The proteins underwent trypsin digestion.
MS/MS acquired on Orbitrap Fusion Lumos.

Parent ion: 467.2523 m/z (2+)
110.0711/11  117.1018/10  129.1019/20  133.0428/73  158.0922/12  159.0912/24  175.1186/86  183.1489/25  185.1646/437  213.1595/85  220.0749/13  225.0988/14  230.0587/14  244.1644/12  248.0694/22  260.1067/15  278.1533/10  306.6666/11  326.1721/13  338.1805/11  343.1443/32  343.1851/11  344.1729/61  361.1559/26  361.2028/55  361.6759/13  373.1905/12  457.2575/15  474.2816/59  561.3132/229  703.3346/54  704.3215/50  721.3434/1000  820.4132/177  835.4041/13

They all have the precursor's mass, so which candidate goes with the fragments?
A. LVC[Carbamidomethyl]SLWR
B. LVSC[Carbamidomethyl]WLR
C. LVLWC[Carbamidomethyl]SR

LVC[Carbamidomethyl]SLWR, option A.

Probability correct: 99%
Annotation: 133.0428 (imm C(cam)), 158.0922 (y1-NH3), 159.0912 (imm W), 175.1186 (y1), 185.1646 (a2), 213.1595 (b2), 220.0749 (internal C[Carbamidomethyl]S-CO), 230.0587 (internal C[Carbamidomethyl]S-H2O), 248.0694 (internal C[Carbamidomethyl]S), 260.1067 (internal VC[Carbamidomethyl]), 343.1443 (internal C[Carbamidomethyl]SL-H2O), 343.1851 (y2-H2O), 344.1729 (y2-NH3), 361.1559 (internal C[Carbamidomethyl]SL), 373.1905 (b3), 457.2575 (y3-NH3), 474.2816 (y3), 561.3132 (y4), 703.3346 (y5-H2O), 704.3215 (y5-NH3), 721.3434 (y5), 820.4132 (y6)